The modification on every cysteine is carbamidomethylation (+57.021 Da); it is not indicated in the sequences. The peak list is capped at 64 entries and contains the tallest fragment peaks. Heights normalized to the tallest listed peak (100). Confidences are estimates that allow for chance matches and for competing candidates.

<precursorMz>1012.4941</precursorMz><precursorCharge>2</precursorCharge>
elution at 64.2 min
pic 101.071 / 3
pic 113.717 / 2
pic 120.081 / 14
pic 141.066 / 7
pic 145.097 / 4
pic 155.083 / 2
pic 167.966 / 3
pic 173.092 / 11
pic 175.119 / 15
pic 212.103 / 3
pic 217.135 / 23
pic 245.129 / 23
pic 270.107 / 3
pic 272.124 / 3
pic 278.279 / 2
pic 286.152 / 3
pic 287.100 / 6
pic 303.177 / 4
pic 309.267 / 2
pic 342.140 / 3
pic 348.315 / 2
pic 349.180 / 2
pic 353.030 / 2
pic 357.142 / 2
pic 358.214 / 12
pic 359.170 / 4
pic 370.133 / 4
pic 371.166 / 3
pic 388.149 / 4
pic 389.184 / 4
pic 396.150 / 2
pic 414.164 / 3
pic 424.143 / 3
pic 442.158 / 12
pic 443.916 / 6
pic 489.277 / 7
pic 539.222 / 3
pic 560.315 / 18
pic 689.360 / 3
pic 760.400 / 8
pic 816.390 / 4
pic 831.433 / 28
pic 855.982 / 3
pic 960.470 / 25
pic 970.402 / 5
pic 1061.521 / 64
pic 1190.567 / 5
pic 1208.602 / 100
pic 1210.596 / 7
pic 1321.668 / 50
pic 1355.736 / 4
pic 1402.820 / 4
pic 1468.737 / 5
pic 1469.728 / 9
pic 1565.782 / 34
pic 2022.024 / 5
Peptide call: ATGDNPFLFTEAAEASVQR
Match confidence: very strong, 99%
Alternative assignments: n/a
Mods: none; Mass error: +4.4 ppm; Intensity explained: 84%; Bonds covered: 14 of 18; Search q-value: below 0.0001; Protein match: Uncharacterized protein (HMPREF9195_02108, A0AA87NQF4); Precursor neutral mass: 2022.974 Da
Fragment assignments: 101.07 -> Imm-Q, 120.08 -> Imm-F, 145.10 -> a_2, 155.08 -> b_2-18, 173.09 -> b_2, 175.12 -> y_1, 212.10 -> b_3-18, 217.14 -> int. PF-28, 245.13 -> int. PF, 272.12 -> int. EAA, 286.15 -> y_2-17, 287.10 -> int. GDN, 303.18 -> y_2, 358.21 -> int. PFL, 359.17 -> int. NPF, 388.15 -> int. TGDN, 442.16 -> b_5-17, 489.28 -> y_4, 560.32 -> y_5, 689.36 -> y_6, 760.40 -> y_7, 816.39 -> b_8, 831.43 -> y_8, 960.47 -> y_9, 1061.52 -> y_10, 1190.57 -> y_11-18, 1208.60 -> y_11, 1321.67 -> y_12, 1468.74 -> y_13, 1565.78 -> y_14

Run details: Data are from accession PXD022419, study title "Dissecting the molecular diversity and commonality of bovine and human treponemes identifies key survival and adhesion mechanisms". Recorded for this sample: material: cell pellet. Proteins were proteolysed with trypsin. Data were collected on Q Exactive.